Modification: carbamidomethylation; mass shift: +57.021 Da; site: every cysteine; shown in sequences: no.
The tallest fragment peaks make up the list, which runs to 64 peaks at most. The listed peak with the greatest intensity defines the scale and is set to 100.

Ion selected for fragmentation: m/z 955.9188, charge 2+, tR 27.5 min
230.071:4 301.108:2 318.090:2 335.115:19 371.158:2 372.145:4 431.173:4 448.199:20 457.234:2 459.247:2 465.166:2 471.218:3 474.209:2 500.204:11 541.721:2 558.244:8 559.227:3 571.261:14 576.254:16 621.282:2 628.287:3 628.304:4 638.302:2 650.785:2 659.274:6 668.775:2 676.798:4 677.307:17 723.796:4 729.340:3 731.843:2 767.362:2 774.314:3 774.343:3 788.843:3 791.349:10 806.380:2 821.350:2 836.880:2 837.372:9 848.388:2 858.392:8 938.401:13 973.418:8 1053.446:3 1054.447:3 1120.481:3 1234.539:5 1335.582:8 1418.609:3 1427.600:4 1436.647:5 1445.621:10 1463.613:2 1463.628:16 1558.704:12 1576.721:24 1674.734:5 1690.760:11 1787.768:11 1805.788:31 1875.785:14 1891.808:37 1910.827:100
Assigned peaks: 335.115 -> y3+ +NDS, 448.199 -> y4+ +L, 576.254 -> y5+ +Q, 677.307 -> y6+ +T, 791.349 -> y7+ +N, 1053.446 -> y9+ +DF, 372.145 -> b4+, 500.204 -> b5+ +Q, 628.304 -> b6+ +K, 729.340 -> b7+ +T, 858.392 -> b8+ +E, 973.418 -> b9+ +D, 1120.481 -> b10+ +F, 1234.539 -> b11+ +N, 1335.582 -> b12+ +T, 1463.628 -> b13+ +Q, 1576.721 -> b14+ +L, 1690.760 -> b15+ +N, 1805.788 -> b16+ +D, 318.090 -> y3-NH3+, 431.173 -> y4-NH3+, 558.244 -> y5-H2O+, 559.227 -> y5-NH3+, 774.314 -> y7-NH3+, 1445.621 -> b13-H2O+, 723.796 -> b13-NH3++, 1558.704 -> b14-H2O+, 836.880 -> b15-H2O++, 837.372 -> b15-NH3++, 1787.768 -> b16-H2O+, 1910.827 -> prec+, 471.218 -> int. QLND, 1054.447 -> y9+ M+1
Call: DNAAQKTEDFNTQLNDS
ID confidence: 0.99
PTMs: none | Elemental formula: C77H119N23O34 | Calculated monoisotopic mass: 1909.8290 Da | Cleavages seen: 13 of 16 | Measured neutral mass: 1909.823 Da | Cleavage: one end was not made by the enzyme | Order not shown by the fragments: D1-A4

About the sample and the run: Protein digestion was performed with trypsin.